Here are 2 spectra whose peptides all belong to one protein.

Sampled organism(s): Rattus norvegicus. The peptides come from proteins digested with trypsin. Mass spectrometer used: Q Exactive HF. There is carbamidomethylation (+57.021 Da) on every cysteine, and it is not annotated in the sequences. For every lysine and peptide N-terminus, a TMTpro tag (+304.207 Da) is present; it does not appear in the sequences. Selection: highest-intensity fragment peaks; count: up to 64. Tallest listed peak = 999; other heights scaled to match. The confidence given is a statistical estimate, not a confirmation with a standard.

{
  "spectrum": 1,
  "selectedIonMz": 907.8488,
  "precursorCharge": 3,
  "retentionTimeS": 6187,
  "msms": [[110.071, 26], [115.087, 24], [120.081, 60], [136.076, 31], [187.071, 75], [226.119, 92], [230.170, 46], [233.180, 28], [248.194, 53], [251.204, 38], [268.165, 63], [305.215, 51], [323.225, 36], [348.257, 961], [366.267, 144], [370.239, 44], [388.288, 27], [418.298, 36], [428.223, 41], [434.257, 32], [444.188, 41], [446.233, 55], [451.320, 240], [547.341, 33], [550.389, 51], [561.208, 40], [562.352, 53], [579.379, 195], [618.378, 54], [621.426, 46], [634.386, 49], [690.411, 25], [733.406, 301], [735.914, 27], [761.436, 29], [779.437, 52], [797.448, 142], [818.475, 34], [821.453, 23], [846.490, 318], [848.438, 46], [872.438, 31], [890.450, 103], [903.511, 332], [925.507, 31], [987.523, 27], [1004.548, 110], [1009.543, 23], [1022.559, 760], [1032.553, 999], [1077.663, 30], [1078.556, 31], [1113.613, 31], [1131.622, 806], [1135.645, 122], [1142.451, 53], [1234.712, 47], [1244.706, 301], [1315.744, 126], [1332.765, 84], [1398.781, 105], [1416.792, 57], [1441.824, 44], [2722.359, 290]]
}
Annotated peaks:
* 451.32 = y1
* 579.38 = y2
* 797.45 = y3
* 925.51 = y4
* 1022.56 = y5
* 1135.65 = y6
* 1234.71 = y7
* 434.26 = b1
* 547.34 = b2
* 618.38 = b3
* 733.41 = b4
* 846.49 = b5
* 903.51 = b6
* 1032.55 = b7
* 1131.62 = b8
* 1244.71 = b9
* 1315.74 = b10
* 1416.79 = b11
* 562.35 = y2-NH3
* 779.44 = y3-H2O
* 1113.61 = b8-H2O
* 1398.78 = b11-H2O
* 187.07 = internal-AD
* 226.12 = internal-PQ
* 444.19 = internal-PQW(diox)
* 305.22 = whole tag
Peptide candidates: {"EIADLGEVLATAVIPQW(diox)QK": "highly likely"}

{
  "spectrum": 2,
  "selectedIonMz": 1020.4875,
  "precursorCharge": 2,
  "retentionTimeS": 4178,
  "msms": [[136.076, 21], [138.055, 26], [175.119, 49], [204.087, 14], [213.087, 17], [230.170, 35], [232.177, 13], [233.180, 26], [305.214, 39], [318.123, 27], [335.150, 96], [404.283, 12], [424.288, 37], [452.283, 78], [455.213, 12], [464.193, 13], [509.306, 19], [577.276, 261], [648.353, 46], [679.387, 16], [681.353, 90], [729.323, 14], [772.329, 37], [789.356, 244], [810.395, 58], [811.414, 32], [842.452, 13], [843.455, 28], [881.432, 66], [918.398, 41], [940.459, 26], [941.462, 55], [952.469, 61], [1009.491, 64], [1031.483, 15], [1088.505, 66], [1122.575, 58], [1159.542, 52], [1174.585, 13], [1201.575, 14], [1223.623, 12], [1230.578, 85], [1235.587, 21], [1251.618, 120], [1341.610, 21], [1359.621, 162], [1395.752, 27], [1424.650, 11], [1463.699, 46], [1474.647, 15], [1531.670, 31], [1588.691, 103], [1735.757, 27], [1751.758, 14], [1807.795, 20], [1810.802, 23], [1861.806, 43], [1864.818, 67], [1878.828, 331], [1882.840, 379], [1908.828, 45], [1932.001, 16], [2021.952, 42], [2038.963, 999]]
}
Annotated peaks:
* 175.12 = y1
* 335.15 = y2
* 464.19 = y3
* 577.28 = y4
* 789.36 = y6
* 918.40 = y7
* 1031.48 = y8
* 1088.51 = y9
* 1159.54 = y10
* 1230.58 = y11
* 1359.62 = y12
* 1474.65 = y13
* 1531.67 = y14
* 1588.69 = y15
* 452.28 = b1
* 509.31 = b2
* 681.35 = b4
* 810.40 = b5
* 881.43 = b6
* 952.47 = b7
* 1009.49 = b8
* 1122.58 = b9
* 1251.62 = b10
* 1463.70 = b12
* 318.12 = y2-NH3
* 772.33 = y6-NH3
* 1341.61 = y12-H2O
* 424.29 = a1
* 1223.62 = a10
* 213.09 = internal-PD
* 455.21 = internal-LEPD
* 305.21 = whole tag
Peptide candidates: {"FGGDEAAGLEPDLECR": "almost certain"}

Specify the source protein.
Alanine--tRNA ligase, cytoplasmic (Aars1, P50475).

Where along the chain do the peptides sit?
FGGDEAAGLEPDLECR (138-153), EIADLGEVLATAVIPQWQK (794-812).

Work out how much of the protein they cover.
4% of the sequence (35 out of 968 residues).